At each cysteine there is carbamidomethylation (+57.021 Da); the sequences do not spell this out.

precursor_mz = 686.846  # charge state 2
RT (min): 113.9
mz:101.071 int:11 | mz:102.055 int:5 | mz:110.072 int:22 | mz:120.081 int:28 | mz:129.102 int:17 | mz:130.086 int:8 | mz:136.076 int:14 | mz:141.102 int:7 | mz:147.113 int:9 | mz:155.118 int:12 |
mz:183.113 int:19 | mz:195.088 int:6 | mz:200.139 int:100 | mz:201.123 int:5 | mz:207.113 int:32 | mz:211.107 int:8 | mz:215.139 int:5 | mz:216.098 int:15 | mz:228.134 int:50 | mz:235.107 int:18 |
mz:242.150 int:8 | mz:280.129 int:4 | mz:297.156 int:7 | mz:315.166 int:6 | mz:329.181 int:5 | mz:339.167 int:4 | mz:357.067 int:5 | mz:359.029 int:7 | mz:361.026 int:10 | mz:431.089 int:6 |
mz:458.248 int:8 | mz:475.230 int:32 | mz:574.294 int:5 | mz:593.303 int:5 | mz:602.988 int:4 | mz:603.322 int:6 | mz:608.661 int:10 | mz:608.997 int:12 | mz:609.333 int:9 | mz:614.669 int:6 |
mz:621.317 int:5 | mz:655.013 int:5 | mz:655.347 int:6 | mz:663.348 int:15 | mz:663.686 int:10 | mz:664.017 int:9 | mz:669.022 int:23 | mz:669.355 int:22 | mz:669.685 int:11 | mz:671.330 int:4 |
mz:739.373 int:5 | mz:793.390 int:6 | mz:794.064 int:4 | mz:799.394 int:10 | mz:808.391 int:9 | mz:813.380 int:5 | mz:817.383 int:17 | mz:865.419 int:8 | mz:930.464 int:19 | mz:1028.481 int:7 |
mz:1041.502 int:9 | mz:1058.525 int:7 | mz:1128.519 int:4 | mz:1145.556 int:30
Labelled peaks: 475.230 y4 | 574.294 y5 +V | 817.383 y7 +EN | 930.464 y8 +I | 1058.525 y9 +Q | 1145.556 y10 +S | 228.134 b2 +NL | 315.166 b3 +S | 799.394 b7 | 1041.502 y9-17 | 621.317 y11-17(2+) | 211.107 b2-17 | 297.156 b3-18 | 200.139 a2 | 183.113 int. LS-18 | 195.088 int. HG | 201.123 int. LS | 216.098 int. SQ | 242.150 int. QI | 329.181 int. LSQ | 101.071 imm(Q) | 102.055 imm(E) | 110.072 imm(H) | 136.076 imm(Y)
Proposed peptide: NLSQIENVHGYV
Assignment confidence: 0.99
Theoretical neutral mass: 1371.6783 Da; Bonds covered: 6 of 11; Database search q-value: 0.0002; Source protein: Disks large homolog 2 (DLG2, Q15700); Residues: 48-59; Residues the ladder does not order: N1-L2, E6-N7, H9-V12

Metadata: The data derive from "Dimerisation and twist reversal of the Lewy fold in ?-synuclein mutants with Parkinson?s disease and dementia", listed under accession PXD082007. Species of origin: Homo sapiens. Sample conditions: material: brain; extract: sarkosyl-insoluble fraction; method: label-free LC-MS/MS, Q Exactive Plus. The digest was prepared with trypsin. Spectra were acquired by HCD fragmentation.